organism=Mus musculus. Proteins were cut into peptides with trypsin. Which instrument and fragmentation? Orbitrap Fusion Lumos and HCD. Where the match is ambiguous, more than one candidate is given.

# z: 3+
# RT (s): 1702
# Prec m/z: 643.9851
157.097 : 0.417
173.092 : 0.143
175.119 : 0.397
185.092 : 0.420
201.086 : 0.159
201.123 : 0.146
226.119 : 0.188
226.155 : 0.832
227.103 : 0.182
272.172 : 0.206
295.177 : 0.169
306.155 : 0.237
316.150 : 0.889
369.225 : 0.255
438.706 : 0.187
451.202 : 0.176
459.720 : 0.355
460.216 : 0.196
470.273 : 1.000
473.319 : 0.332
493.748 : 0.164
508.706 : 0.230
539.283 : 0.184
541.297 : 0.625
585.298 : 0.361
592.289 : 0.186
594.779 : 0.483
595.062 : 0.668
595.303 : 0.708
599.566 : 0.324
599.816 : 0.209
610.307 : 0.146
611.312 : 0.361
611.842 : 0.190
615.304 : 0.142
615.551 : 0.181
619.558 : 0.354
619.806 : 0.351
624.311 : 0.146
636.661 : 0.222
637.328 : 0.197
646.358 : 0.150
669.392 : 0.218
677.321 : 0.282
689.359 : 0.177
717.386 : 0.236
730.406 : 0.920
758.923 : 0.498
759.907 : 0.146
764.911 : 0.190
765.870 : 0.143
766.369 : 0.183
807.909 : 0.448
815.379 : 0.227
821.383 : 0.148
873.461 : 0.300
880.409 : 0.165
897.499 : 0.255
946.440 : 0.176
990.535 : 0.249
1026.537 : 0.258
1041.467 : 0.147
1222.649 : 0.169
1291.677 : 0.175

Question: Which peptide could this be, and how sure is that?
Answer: SPMPKS[Phospho]PVEEVKPKPEA 0.99

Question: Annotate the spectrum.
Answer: 316.150 is y3; 541.297 is y5; 669.392 is y6; 897.499 is y8; 1026.537 is y9; 1222.649 is y11; 611.842 is y11^2; 185.092 is b2; 807.909 is b14^2; 201.086 is y2-H2O; 646.358 is y12-H3PO4^2; 610.307 is b6-H3PO4; 508.706 is b9-NH3^2; 1291.677 is b12-H3PO4; 758.923 is b14-H3PO4^2; 157.097 is a2

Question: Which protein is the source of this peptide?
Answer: Neurofilament medium polypeptide (Nefm, P08553), residues 605 to 621.